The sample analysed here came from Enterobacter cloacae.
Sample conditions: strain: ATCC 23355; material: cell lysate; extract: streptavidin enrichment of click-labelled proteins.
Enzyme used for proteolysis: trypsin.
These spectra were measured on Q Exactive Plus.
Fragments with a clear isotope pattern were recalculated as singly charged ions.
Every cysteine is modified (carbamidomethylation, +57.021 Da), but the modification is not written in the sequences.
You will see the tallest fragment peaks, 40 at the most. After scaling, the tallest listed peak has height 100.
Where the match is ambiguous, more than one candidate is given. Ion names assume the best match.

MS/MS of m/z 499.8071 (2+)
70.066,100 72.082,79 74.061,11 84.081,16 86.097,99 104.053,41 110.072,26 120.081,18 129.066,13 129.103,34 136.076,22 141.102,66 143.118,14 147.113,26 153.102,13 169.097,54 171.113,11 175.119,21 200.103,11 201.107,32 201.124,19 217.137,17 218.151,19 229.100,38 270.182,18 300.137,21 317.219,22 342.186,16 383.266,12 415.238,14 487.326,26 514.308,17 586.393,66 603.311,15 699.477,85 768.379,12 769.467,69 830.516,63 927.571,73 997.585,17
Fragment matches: 147.113 (y1); 218.151 (y2); 317.219 (y3); 487.326 (y5); 586.393 (y6); 699.477 (y7); 830.516 (y8); 927.571 (y9); 169.097 (b2); 300.137 (b3); 129.103 (y1-H2O); 201.124 (y2-NH3); 141.102 (a2); 143.118 (internal VA-CO); 171.113 (internal VA); 201.107 (internal PM-CO); 229.100 (internal PM); 270.182 (internal VAV); 342.186 (internal PMI); 383.266 (internal IVAV); 415.238 (internal MIVA); 70.066 (immonium P); 72.082 (immonium V); 84.081 (immonium K-NH3); 86.097 (immonium L/I); 104.053 (immonium M)
Top candidate: APMIVAVVAK [99%]
Molecular formula: C46H83N11O11S | Share of listed intensity explained: 79% | Backbone bonds with an ion: 8 of 9 | Protein: Putative NAD(P)H nitroreductase (HWQ14_18470, A0A7H8ULE5) | Residues: 86-95